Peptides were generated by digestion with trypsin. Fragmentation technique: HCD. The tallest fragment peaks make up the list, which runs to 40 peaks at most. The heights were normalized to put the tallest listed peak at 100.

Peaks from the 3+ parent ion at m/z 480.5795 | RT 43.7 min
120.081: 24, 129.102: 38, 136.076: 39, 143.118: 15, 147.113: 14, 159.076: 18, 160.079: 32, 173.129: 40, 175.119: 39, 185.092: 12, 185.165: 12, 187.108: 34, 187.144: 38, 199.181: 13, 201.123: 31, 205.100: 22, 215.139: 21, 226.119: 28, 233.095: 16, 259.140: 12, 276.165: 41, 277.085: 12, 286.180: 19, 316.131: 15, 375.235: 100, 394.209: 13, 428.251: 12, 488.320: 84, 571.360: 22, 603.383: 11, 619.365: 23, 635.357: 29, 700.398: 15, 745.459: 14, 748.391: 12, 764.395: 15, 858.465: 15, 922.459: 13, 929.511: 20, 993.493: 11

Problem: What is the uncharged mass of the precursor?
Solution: M = (m/z − 1.00728) × 3 = 1438.717 Da.

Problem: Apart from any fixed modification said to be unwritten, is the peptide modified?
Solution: Yes, it carries oxidation on M9.

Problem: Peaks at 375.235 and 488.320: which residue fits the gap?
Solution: A residue mass of 113.084, that of leucine or isoleucine (L/I), matches the observed gap of 113.085.

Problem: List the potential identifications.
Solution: MTTLASAEM(+15.99)IVTR
Reliability: firm

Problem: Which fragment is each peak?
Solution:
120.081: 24 n/a, 129.102: 38 n/a, 136.076: 39 n/a, 143.118: 15 n/a, 147.113: 14 n/a, 159.076: 18 n/a, 160.079: 32 n/a, 173.129: 40 n/a, 175.119: 39 y(1), 185.092: 12 n/a, 185.165: 12 n/a, 187.108: 34 n/a, 187.144: 38 n/a, 199.181: 13 n/a, 201.123: 31 n/a, 205.100: 22 a(2), 215.139: 21 n/a, 226.119: 28 n/a, 233.095: 16 b(2), 259.140: 12 y(2)-NH3, 276.165: 41 y(2), 277.085: 12 n/a, 286.180: 19 n/a, 316.131: 15 b(3)-H2O, 375.235: 100 y(3), 394.209: 13 n/a, 428.251: 12 n/a, 488.320: 84 y(4), 571.360: 22 n/a, 603.383: 11 n/a, 619.365: 23 n/a, 635.357: 29 y(5), 700.398: 15 y(6)-CH4SO, 745.459: 14 n/a, 748.391: 12 n/a, 764.395: 15 y(6), 858.465: 15 y(8)-CH4SO, 922.459: 13 y(8), 929.511: 20 n/a, 993.493: 11 y(9)